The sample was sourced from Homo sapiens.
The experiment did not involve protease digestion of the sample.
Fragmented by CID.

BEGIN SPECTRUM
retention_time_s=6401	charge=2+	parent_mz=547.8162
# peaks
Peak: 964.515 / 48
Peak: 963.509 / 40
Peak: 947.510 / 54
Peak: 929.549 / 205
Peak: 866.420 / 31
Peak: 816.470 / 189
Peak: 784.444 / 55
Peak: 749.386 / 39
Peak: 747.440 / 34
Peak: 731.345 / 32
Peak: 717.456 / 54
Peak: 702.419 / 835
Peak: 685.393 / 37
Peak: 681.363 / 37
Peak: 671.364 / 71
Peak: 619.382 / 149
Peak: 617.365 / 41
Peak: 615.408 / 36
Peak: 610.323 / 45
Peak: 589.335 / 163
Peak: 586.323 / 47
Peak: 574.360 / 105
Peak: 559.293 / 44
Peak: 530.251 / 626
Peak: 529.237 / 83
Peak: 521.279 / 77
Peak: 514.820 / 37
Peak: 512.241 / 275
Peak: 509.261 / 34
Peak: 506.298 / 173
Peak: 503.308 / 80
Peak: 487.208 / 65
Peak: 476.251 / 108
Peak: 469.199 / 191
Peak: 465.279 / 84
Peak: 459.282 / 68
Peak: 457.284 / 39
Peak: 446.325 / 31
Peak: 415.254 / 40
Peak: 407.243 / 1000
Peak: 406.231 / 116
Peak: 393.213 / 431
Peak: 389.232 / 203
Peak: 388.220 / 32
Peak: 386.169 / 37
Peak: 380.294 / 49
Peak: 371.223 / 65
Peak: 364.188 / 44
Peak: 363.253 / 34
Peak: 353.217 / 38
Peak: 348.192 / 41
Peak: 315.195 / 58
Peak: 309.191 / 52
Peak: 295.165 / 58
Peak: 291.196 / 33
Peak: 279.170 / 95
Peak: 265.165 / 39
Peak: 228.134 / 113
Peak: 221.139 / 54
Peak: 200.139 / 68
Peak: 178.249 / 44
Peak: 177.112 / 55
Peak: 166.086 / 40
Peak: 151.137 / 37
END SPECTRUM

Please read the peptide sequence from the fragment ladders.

The precursor has m/z 547.8162 and charge 2+, which gives a neutral mass of 1093.618 Da.

y series, C-terminal residue first, counted from water plus a proton (19.018):
y1 166.086: +147.068 = F
y2 279.170: +113.084 = L/I
y3 393.213: +114.043 = N
y4 506.298: +113.085 = L/I
y5 619.382: +113.084 = L/I
y6 747.440: +128.058 = Q
Remainder from the last y ion to MH+: 347.19 = an unread stretch

b-ion series, N-terminus onward, starting at 1.007 (a proton):
b 348.192: +347.185 = an unread stretch
b 476.251: +128.059 = Q
b 589.335: +113.084 = L/I
b 702.419: +113.084 = L/I
b 929.549: +227.130 = a gap, perhaps A + R, or L/I + N, or Q + V
From: last b ion; to: whole peptide (MH+ - H2O); difference: 147.07 = F

These steps get as far as [347.185 Da]QLLNLF, leaving the gaps open. Read L as L or I.

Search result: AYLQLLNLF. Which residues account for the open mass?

AYL weighs 347.185, for the gap of 347.185.
Total: 1093.617 Da calculated, 1093.618 Da from the precursor.

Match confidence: 0.99
Peak identities: b6 (702.42) | y3 (393.21) | b8 (929.55) | y4 (506.30) | b5 (589.34) | y5 (619.38) | b4 (476.25) | y2 (279.17) | b3 (348.19) | y1 (166.09) | b6-NH3 (685.39) | y6 (747.44)